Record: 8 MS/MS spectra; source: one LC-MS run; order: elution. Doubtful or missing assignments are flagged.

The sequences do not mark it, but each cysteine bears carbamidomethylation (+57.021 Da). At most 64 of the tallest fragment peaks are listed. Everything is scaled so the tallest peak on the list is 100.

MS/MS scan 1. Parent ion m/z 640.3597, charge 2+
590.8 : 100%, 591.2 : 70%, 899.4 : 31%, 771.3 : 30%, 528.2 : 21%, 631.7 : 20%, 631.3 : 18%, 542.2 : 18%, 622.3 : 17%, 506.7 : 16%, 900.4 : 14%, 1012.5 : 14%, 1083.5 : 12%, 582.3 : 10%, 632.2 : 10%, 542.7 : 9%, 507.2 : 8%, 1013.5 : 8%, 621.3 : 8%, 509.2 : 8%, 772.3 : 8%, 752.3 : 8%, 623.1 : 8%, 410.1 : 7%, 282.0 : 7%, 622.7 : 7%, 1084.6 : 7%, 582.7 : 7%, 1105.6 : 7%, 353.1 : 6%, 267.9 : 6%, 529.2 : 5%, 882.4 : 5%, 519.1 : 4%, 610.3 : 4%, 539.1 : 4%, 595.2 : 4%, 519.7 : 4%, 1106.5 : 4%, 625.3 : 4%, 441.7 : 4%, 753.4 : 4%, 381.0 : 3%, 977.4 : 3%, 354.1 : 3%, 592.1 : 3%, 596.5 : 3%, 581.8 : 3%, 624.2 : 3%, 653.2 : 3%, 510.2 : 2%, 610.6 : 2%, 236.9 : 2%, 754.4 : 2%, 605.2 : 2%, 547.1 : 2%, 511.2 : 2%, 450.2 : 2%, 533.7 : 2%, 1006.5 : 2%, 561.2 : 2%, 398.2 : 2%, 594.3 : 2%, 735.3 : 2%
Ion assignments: 528.2 (y4), 771.3 (y6), 899.4 (y7), 450.2 (y7++), 1012.5 (y8), 506.7 (y8++), 1083.5 (y9), 542.2 (y9++), 590.8 (y10++), 509.2 (b5), 752.3 (b7), 977.4 (b9), 1105.6 (b10), 625.3 (y5-NH3), 882.4 (y7-NH3), 621.3 (b6-NH3), 735.3 (b7-NH3), 353.1 (a4), 610.3 (a6), 631.3 (p-H2O++), 529.2 (y4 isotope), 772.3 (y6 isotope), 900.4 (y7 isotope), 1013.5 (y8 isotope), 1084.6 (y9 isotope), 1106.5 (b10 isotope)
Interpretation: VPALQENPQKR (99%)
Elemental formula: C55H94N18O17
Theoretical neutral mass: 1278.7044 Da
Precursor error: +0.3 ppm
Backbone bonds with an ion: 8 of 10
Neutral mass: 1278.705 Da
Residues whose order the peaks leave open: E6-N7, P8-Q9

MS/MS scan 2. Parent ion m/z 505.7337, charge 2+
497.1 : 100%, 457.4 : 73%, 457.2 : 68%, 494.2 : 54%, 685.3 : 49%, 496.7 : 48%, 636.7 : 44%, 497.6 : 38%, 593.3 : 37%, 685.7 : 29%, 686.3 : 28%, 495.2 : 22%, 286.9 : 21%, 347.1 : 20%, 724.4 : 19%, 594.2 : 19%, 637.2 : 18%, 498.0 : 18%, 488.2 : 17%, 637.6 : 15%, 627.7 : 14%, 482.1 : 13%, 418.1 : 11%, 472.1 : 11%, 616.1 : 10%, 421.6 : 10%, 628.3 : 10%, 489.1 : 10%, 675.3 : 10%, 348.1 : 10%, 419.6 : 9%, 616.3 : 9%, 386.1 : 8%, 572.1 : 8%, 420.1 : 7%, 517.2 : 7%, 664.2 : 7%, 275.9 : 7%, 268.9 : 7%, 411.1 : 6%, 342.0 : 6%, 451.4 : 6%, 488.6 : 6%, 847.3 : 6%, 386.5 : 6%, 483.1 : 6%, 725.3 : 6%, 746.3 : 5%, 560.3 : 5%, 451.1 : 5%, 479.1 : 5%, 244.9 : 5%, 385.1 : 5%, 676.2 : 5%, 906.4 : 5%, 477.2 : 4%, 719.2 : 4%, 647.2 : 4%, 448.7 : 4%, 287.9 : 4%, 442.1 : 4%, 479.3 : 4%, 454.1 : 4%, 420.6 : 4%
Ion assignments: 275.9 (y2), 347.1 (y3), 494.2 (y4), 593.3 (y5), 724.4 (y6), 419.6 (y7++), 286.9 (b3), 418.1 (b4), 517.2 (b5), 664.2 (b6), 477.2 (y4-NH3), 268.9 (b3-H2O), 647.2 (b6-NH3), 847.3 (b8-NH3), 497.1 (p-H2O++), 495.2 (y4 isotope), 594.2 (y5 isotope), 725.3 (y6 isotope)
Interpretation: DGNMVFAEK (99%)
Elemental formula: C43H67N11O15S
Theoretical neutral mass: 1009.4539 Da
Precursor error: -1.0 ppm
Backbone bonds with an ion: 6 of 8
Neutral mass: 1009.453 Da
Residues whose order the peaks leave open: D1-G2, E8-K9

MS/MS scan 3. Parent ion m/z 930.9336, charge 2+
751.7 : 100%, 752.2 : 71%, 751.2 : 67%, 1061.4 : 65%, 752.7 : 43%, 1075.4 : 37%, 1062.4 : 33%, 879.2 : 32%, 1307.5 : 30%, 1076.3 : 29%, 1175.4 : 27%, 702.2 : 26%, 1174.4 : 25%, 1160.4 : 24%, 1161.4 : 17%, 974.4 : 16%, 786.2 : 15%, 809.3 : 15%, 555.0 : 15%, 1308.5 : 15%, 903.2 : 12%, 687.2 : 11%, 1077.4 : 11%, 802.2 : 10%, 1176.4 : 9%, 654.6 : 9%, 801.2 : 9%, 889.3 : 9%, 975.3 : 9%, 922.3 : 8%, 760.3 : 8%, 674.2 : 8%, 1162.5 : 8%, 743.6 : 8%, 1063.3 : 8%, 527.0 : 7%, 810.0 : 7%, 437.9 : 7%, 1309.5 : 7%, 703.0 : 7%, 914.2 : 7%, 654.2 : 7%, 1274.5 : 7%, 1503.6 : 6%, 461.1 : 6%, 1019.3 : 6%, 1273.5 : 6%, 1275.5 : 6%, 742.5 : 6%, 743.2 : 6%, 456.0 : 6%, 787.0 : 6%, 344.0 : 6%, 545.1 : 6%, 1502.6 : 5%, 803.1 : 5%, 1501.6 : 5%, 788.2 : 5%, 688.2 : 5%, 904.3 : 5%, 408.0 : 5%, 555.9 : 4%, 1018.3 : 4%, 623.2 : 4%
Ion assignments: 623.2 (y5), 760.3 (y6), 889.3 (y7), 1018.3 (y8), 1075.4 (y9), 1174.4 (y10), 1273.5 (y11), 1501.6 (y13), 751.7 (y13++), 809.3 (y14++), 687.2 (b6), 786.2 (b7), 743.2 (y6-NH3), 688.2 (b6 isotope), 787.0 (b7 isotope), 1076.3 (y9 isotope), 1502.6 (y13 isotope)
Interpretation: MLDPMVVGEEHYDVAR (99%)
Elemental formula: C80H125N21O26S2
Theoretical neutral mass: 1859.8546 Da
Precursor error: -1.1 ppm
Backbone bonds with an ion: 9 of 15
Neutral mass: 1859.853 Da
Residues whose order the peaks leave open: M1-L2, P4-M5, Y12-R16

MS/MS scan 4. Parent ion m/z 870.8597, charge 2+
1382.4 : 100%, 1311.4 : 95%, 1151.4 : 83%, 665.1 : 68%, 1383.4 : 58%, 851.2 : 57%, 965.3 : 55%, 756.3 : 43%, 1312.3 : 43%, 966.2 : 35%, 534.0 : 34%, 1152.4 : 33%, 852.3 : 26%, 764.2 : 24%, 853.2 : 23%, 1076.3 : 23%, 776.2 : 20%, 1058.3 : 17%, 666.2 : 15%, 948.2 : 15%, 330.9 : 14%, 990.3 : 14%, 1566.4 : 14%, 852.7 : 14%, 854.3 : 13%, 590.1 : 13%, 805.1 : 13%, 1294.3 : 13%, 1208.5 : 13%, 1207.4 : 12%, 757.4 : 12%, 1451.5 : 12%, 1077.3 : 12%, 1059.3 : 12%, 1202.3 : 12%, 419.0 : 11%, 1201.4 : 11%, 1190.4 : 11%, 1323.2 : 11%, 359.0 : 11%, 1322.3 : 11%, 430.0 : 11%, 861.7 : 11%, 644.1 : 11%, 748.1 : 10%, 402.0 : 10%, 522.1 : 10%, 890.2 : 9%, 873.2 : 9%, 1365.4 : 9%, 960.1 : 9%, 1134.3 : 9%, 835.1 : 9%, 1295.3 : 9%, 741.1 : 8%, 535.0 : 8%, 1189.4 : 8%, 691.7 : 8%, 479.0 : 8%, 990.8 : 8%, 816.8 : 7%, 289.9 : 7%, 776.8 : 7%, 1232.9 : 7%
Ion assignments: 289.9 (y2), 419.0 (y3), 534.0 (y4), 665.1 (y5), 764.2 (y6), 851.2 (y7), 965.3 (y8), 1151.4 (y9), 1311.4 (y10), 1382.4 (y11), 691.7 (y11++), 741.1 (y12++), 776.8 (y13++), 805.1 (y14++), 359.0 (b4), 430.0 (b5), 590.1 (b6), 776.2 (b7), 890.2 (b8), 1076.3 (b10), 1207.4 (b11), 1322.3 (b12), 1451.5 (b13), 1566.4 (b14), 1365.4 (y11-NH3), 873.2 (b8-NH3), 1058.3 (b10-H2O), 1189.4 (b11-H2O), 1190.4 (b11-NH3), 402.0 (y3-NH3 or a5), 861.7 (p-H2O++), 535.0 (y4 isotope), 666.2 (y5 isotope), 852.3 (y7 isotope), 966.2 (y8 isotope), 1077.3 (b10 isotope), 1152.4 (y9 isotope), 1312.3 (y10 isotope), 1323.2 (b12 isotope), 1383.4 (y11 isotope)
Interpretation: MGAVACWNSVMDEDR (99%)
Elemental formula: C70H109N21O25S3
Theoretical neutral mass: 1739.7066 Da
Precursor error: -1.0 ppm
Backbone bonds with an ion: 14 of 14
Neutral mass: 1739.705 Da
Residues whose order the peaks leave open: none

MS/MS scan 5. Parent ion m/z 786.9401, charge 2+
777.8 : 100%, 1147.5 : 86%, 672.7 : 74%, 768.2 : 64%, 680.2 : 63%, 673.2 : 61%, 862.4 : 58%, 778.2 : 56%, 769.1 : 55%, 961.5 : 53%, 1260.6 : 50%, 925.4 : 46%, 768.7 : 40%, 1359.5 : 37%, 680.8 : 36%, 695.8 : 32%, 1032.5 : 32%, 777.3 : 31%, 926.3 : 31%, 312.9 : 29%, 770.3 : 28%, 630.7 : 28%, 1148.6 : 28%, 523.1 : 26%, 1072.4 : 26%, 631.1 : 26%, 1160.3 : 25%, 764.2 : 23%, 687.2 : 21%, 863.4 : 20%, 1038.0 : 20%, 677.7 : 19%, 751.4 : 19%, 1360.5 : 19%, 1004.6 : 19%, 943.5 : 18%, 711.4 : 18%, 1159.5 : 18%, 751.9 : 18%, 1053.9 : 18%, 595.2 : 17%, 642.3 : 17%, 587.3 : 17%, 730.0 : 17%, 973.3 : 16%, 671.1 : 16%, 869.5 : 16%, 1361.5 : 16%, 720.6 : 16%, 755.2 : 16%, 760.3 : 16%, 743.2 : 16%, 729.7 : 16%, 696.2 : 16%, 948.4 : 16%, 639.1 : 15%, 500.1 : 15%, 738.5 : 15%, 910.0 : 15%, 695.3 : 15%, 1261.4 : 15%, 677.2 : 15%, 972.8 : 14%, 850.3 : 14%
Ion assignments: 587.3 (y7), 862.4 (y9), 961.5 (y10), 1032.5 (y11), 1147.5 (y12), 1260.6 (y13), 630.7 (y13++), 711.4 (b7), 943.5 (y10-H2O), 595.2 (b6-NH3), 777.8 (p-H2O++), 863.4 (y9 isotope), 1148.6 (y12 isotope), 1261.4 (y13 isotope)
Interpretation: QAIIDAVFQGAAAVAK (90%)
Elemental formula: C71H117N19O21
Theoretical neutral mass: 1571.8671 Da
Precursor error: -0.9 ppm
Backbone bonds with an ion: 6 of 15
Neutral mass: 1571.866 Da
Residues whose order the peaks leave open: Q1-I3, F8-Q9, G10-K16

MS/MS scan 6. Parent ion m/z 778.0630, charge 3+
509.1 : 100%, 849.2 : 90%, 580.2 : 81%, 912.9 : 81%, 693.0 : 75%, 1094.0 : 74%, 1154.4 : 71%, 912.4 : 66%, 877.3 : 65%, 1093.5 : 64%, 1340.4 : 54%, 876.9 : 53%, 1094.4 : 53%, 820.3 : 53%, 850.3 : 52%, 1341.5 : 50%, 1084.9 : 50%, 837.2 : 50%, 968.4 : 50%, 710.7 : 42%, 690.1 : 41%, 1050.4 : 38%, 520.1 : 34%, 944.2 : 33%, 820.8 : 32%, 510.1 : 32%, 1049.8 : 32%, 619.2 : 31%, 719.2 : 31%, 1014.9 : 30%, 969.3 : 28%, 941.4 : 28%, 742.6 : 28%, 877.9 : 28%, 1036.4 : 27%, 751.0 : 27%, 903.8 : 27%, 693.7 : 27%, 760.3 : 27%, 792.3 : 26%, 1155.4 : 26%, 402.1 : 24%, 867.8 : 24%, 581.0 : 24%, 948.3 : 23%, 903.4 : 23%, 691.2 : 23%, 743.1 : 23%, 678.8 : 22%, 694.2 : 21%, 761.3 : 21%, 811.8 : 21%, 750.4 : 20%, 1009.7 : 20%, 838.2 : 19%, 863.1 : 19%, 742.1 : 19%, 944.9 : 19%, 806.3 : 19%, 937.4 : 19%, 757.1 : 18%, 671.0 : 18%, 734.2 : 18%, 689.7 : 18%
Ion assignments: 509.1 (y5), 580.2 (y6), 792.3 (y8), 849.2 (y9), 948.3 (y10), 742.6 (b13++), 820.3 (b15++), 877.3 (b16++), 912.9 (b17++), 941.4 (b18++), 1050.4 (b20++), 1094.0 (b21++), 867.8 (b16-H2O++), 903.4 (b17-H2O++), 693.0 (b12++ or y7), 1014.9 (y19-H2O++ or b19++), 510.1 (y5 isotope), 581.0 (y6 isotope), 850.3 (y9 isotope)
Interpretation: SVVYKEEEGSYLVGVLAGM(ox)ASK (90%)
Elemental formula: C103H166N24O35S
Theoretical neutral mass: 2331.1668 Da
Precursor error: +0.2 ppm
Backbone bonds with an ion: 9 of 21
Neutral mass: 2331.167 Da
Residues whose order the peaks leave open: S1-L12, M19-A20

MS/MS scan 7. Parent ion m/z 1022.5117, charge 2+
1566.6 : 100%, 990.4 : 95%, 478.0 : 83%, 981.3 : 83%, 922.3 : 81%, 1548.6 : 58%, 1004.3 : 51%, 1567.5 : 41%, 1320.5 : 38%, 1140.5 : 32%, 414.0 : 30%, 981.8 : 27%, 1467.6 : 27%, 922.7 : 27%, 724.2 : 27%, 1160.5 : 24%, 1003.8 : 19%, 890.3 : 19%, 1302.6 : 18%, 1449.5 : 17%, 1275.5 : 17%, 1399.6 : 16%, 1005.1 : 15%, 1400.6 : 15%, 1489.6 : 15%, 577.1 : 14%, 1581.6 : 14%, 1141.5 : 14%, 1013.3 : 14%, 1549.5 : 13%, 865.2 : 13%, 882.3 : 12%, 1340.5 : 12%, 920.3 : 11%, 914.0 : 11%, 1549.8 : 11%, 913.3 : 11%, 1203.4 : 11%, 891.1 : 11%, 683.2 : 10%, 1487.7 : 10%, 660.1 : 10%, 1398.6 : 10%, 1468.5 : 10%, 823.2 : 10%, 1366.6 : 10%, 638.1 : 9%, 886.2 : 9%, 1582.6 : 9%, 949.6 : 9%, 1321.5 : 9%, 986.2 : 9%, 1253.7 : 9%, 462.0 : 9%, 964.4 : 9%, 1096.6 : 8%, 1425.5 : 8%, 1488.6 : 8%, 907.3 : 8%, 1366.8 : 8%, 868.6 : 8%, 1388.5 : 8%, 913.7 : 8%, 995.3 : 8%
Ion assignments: 478.0 (y4), 577.1 (y5), 724.2 (y6), 823.2 (y7), 1160.5 (y10), 1275.5 (y11), 1388.5 (y12), 1489.6 (y13), 922.3 (y16++), 1320.5 (b12), 1467.6 (b13), 1566.6 (b14), 638.1 (b6-H2O), 1203.4 (b11-H2O), 1449.5 (b13-H2O), 1548.6 (b14-H2O), 1013.3 (p-H2O++), 1321.5 (b12 isotope), 1468.5 (b13 isotope), 1549.5 (b14-H2O isotope), 1567.5 (b14 isotope)
Interpretation: EAPWATIDHSLVFVPM(ox)SK (50%); alternatively EAPWATLDHSLVFVPM(ox)SK (50%)
Neutral mass: 2043.009 Da

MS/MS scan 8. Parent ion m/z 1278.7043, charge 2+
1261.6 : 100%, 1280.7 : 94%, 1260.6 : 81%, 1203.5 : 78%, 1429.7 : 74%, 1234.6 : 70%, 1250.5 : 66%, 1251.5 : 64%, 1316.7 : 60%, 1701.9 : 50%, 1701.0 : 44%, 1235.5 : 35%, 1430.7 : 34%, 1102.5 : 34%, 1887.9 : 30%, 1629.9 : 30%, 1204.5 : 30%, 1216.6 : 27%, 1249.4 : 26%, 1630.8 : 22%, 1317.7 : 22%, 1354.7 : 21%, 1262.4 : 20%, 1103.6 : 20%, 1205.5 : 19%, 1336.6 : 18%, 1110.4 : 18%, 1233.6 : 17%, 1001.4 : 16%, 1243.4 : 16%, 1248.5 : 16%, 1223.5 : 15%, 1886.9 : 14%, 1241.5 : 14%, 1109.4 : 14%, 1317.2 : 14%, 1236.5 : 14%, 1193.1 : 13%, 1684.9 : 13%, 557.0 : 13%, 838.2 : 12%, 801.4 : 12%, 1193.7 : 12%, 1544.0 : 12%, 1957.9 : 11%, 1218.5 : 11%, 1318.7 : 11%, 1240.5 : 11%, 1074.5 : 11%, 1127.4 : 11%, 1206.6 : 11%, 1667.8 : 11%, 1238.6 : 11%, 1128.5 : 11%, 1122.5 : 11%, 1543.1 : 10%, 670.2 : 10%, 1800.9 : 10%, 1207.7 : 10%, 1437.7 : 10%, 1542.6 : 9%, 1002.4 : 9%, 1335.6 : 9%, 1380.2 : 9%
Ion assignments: 801.4 (y7), 1001.4 (y9), 1102.5 (y10), 1203.5 (y11), 1316.7 (y12), 1429.7 (y13), 1629.9 (y15), 1701.0 (y16), 1957.9 (y19), 1193.1 (y23++), 1684.9 (b17), 1886.9 (b19), 1437.7 (b15-NH3), 1667.8 (b17-NH3), 670.2 (b7 or y6), 1002.4 (y9 isotope), 1103.6 (y10 isotope), 1204.5 (y11 isotope), 1430.7 (y13 isotope), 1630.8 (y15 isotope), 1701.9 (y16 isotope)
Interpretation: TALQNAASVASLLITTEAMIAELPK (99%)
Elemental formula: C112H194N28O37S
Theoretical neutral mass: 2555.3880 Da
Precursor error: +2.3 ppm
Backbone bonds with an ion: 12 of 24
Neutral mass: 2555.394 Da
Residues whose order the peaks leave open: T1-A2, L3-A6, A7-V9, S11-L12, I20-K25

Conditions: Source species: Rhizobium cf. leguminosarum. Sample details: material: whole cell lysate; treatment: sulfoquinovose. Cleavage enzyme: trypsin. Measured on LTQ Orbitrap Elite (CID). Expect fragment mass errors of up to 0.5 m/z.